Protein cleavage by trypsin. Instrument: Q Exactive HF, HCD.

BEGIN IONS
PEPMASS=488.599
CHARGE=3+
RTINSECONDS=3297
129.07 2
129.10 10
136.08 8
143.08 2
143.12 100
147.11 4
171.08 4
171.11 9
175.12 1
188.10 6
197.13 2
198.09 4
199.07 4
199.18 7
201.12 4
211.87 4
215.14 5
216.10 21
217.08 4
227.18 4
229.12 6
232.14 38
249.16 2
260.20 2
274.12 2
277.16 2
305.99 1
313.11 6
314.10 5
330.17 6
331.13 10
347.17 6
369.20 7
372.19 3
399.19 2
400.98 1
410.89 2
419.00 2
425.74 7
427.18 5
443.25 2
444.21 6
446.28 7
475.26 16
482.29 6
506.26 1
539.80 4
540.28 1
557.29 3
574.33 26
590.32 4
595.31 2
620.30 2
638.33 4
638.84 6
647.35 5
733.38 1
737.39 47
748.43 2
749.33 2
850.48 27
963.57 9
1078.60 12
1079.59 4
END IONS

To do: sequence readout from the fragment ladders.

Taking the precursor at m/z 488.599 with its charge of 3+, we get a neutral mass of 1462.775 Da.

y-ion series, C-terminus onward, starting at 19.018 (water plus a proton):
y1 175.12: +156.10 = R
y2 232.14: +57.02 = G
y3 347.17: +115.03 = D
y4 475.26: +128.09 = K
y5 574.33: +99.07 = V
y6 737.39: +163.06 = Y
y7 850.48: +113.09 = L/I
y8 963.57: +113.09 = L/I
y9 1078.60: +115.03 = D
What remains between the final y ion and the whole peptide (MH+)? 385.18 = residues not identified by this step

Result: [385.18 Da]DLLYVKDGR, incomplete where a mass is shown. I and L are not distinguished.

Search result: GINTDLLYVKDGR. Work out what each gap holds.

Gap 385.18 -> GINT (385.196)
Peptide mass: 1462.778 Da (calculated).

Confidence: confident, 99%
Annotated peaks: 136.08 -> immonium Y, 143.12 -> a2+, 171.11 -> b2+, 175.12 -> y1+, 188.10 -> int NT-CO, 198.09 -> int NT-H2O, 199.07 -> int TD-H2O, 199.18 -> int LL-CO, 201.12 -> int DL-CO, 216.10 -> int NT, 217.08 -> int TD, 227.18 -> int LL, 229.12 -> int DL, 232.14 -> y2+, 249.16 -> int LY-CO, 277.16 -> int LY, 313.11 -> int NTD-H2O, 330.17 -> int TDL, 331.13 -> int NTD, 347.17 -> y3+, 369.20 -> y6++, 425.74 -> y7++, 443.25 -> int TDLL, 444.21 -> int INTD, 475.26 -> y4+, 482.29 -> y8++, 506.26 -> int YVKD, 539.80 -> y9++, 574.33 -> y5+, 590.32 -> y10++, 638.33 -> y11-H2O++, 638.84 -> y11-NH3++, 647.35 -> y11++, 737.39 -> y6+, 850.48 -> y7+, 963.57 -> y8+, 1078.60 -> y9+